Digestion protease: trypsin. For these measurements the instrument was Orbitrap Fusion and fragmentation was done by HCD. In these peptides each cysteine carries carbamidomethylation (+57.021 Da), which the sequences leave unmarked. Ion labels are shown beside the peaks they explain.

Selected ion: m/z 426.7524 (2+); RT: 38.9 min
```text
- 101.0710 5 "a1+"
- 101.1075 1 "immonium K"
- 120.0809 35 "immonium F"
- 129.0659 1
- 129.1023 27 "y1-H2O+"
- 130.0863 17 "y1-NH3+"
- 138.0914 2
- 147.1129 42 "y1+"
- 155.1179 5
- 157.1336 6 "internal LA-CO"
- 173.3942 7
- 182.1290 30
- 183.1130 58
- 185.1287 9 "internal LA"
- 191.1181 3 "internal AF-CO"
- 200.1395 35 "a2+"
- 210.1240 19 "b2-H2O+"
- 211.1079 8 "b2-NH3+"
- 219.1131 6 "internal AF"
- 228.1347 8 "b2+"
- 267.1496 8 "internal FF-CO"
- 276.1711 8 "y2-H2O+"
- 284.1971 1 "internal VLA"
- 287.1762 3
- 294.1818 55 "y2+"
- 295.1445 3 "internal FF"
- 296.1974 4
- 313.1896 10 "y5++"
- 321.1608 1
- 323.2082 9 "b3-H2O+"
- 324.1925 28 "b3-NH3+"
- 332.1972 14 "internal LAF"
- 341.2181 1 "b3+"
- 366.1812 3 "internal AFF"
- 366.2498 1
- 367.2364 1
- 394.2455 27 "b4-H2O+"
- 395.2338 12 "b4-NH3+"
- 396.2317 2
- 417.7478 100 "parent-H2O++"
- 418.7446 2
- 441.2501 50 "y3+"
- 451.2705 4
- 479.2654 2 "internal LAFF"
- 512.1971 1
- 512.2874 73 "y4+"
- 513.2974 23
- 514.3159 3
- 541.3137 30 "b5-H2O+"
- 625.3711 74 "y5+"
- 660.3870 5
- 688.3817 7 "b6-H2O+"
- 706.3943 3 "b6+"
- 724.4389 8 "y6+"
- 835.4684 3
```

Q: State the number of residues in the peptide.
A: 7 amino acid residues.

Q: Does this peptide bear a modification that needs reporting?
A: Nope.

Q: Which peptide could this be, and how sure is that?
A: QVLAFFK
Match confidence: 0.99
Next best: none found